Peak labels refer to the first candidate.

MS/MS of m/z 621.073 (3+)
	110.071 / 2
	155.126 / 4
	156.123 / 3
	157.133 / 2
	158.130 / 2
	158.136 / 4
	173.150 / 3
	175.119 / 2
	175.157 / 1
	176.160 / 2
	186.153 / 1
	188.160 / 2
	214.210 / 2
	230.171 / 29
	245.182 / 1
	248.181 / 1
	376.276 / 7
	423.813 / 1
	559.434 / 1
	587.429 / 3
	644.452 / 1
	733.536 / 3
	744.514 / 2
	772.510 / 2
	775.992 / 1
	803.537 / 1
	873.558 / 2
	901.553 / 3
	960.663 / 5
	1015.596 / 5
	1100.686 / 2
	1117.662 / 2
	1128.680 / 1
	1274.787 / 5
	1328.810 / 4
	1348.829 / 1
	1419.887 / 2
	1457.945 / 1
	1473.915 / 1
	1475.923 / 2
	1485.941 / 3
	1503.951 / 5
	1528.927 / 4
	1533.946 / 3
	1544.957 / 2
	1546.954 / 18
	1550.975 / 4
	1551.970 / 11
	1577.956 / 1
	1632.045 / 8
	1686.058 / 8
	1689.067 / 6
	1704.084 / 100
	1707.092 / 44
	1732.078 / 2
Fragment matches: 376.276: y(1) | 733.536: y(2) | 423.813: y(3)²⁺ | 960.663: y(4) | 1274.787: y(7) | 587.429: b(1) | 644.452: b(2) | 772.510: b(3) | 901.553: b(4) | 1015.596: b(5) | 1128.680: b(6) | 1485.941: b(7) | 559.434: a(1) | 744.514: a(3) | 873.558: a(4) | 1100.686: a(6) | 1457.945: a(7) | 230.171: tag ion
Top candidate: (+229.16)-K(+229.16)GQENLK(+229.16)K(+229.16) (confidence 0.90)
Molecular formula: C72[13C]16H153N17[15N]4O21 | Monoisotopic mass: 1860.1968 Da | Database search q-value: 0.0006 | Neutral mass: 1860.197 Da

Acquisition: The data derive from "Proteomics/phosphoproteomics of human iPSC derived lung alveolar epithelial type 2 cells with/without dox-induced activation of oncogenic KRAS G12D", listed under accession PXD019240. The material is from Homo sapiens. Conditions of this sample: strain: iPSC line with NKX2-1 GFP and SFTPC tdTomato reporters; material: iPSC-derived alveolar epithelial type 2 cells; genotype: doxycycline-inducible KRAS G12D in AAVS1; extract: whole proteome; tmt mix: doxycycline vs vehicle. Protein cleavage by trypsin. Which instrument? Q Exactive HF-X. These are deconvoluted peaks, so an ion of higher charge, the precursor included, can appear at its 1+ m/z.